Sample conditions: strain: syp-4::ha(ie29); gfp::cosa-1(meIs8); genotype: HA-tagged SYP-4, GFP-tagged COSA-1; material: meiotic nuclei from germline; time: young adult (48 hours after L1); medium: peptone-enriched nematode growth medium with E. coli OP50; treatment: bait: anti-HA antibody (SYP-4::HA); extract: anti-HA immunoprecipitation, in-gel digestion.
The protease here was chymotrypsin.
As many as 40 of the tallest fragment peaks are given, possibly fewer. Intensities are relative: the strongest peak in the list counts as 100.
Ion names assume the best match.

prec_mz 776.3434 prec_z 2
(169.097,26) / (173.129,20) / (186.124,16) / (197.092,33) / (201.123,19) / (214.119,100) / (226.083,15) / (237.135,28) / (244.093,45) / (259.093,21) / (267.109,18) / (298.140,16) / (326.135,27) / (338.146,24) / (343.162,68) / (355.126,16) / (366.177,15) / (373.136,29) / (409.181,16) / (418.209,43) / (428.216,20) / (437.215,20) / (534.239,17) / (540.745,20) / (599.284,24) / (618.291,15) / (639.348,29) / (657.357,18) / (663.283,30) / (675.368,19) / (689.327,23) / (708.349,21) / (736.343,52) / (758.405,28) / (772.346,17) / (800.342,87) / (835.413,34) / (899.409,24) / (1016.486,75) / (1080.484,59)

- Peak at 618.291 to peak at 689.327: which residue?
  The distance between the peaks is 71.036, which fits the residue mass of alanine (A), 71.037.

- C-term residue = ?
  That is tyrosine (Y).

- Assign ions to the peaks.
  a_2 at 186.124; b_2-NH3 at 197.092; b_2 at 214.119; b_3-NH3 at 326.135; int(AEH) at 338.146; b_3 at 343.162; int(NEE-H2O) at 355.126; int(EHV) at 366.177; int(NEE) at 373.136; int(AAEH) at 409.181; y_3 at 418.209; int(AEHV) at 437.215; int(PM[Oxidation]FAA) at 534.239; y_9 2+ at 540.745; y_5 at 618.291; int(PM[Oxidation]FAAE) at 663.283; y_6 at 689.327; y_9-CH4SO at 1016.486; y_9 at 1080.484

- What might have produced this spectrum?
  VNEEPM[Oxidation]FAAEHVY
Confidence: secure